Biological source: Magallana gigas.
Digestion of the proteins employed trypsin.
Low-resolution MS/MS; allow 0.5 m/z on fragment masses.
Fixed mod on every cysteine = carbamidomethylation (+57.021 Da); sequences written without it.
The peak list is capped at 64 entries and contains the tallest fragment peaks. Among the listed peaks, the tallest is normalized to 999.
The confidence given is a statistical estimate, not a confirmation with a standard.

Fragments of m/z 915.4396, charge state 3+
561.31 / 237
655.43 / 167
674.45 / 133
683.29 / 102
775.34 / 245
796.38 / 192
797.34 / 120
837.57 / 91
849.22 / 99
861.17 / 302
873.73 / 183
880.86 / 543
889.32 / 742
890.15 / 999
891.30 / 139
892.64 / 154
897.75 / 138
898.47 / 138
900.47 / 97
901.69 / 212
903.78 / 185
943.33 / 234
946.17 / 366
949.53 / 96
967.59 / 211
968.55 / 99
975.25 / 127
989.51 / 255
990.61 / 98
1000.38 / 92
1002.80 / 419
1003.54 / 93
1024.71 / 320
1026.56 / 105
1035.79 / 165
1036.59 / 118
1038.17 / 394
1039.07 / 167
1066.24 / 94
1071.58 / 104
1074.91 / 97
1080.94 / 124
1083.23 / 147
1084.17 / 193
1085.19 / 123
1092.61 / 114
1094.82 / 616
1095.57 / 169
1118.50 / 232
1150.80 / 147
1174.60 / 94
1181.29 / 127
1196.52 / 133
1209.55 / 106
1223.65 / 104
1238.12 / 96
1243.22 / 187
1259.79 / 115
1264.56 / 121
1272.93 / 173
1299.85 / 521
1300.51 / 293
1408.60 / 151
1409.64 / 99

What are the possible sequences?
CYTEEIFGPVLVSMEVDTLDDAIK
ID confidence: confident, 99%

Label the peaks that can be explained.
561.31 is y5, 674.45 is y6, 683.29 is b5, 775.34 is y7, 796.38 is b6, 797.34 is b6 isotope, 901.69 is y17 2+, 943.33 is b7, 975.25 is y18 2+, 989.51 is y9, 990.61 is y9 isotope, 1000.38 is b8, 1092.61 is b19 2+, 1118.50 is y10, 1196.52 is b10, 1243.22 is b22 2+, 1299.85 is b23 2+, 1408.60 is b12, 1409.64 is b12 isotope

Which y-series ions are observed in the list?
y5, y6, y7, y9, y10, y17 and y18.

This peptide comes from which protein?
methylmalonate-semialdehyde dehydrogenase (CoA acylating) (CGI_10016140, K1R252), residues 404 to 427 (not unique: other genes encoding it, 7).